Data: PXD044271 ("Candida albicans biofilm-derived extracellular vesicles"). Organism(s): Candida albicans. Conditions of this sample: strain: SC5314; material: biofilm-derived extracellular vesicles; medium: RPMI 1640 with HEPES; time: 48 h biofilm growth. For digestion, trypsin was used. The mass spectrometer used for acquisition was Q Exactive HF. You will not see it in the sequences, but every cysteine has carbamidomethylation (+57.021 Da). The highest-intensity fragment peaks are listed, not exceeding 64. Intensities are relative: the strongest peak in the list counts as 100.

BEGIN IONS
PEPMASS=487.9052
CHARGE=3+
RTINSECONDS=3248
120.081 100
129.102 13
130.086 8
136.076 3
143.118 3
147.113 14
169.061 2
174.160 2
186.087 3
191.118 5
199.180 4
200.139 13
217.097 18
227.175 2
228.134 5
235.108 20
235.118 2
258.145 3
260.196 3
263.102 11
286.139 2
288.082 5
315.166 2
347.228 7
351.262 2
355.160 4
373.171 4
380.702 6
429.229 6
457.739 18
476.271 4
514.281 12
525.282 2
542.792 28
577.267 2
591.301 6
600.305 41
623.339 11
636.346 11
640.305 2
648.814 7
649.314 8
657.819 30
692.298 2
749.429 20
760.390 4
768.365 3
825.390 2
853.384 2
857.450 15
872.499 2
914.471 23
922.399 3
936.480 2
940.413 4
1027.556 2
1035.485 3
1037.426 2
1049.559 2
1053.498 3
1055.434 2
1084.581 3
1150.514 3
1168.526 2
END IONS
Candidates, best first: {"FDN(deam)GLGPHFESLK": "99%"}
Elemental formula: C67H96N16O21
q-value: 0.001
Source protein: Crh-like protein CRH11 (CRH11, Q5AFA2)
Fragment ions:
147.113 y1
260.196 y2
347.228 y3
476.271 y4
623.339 y5
380.702 y6++
857.450 y7
429.229 y7++
914.471 y8
457.739 y8++
1027.556 y9
514.281 y9++
1084.581 y10
542.792 y10++
600.305 y11++
657.819 y12++
263.102 b2
129.102 y1-H2O
130.086 y1-NH3
591.301 y11-H2O++
648.814 y12-H2O++
235.108 a2
228.134 internal GLG
235.118 internal PH
286.139 internal N(deam)GL
288.082 internal DN(deam)G
120.081 immonium F
649.314 y12-H2O++ isotope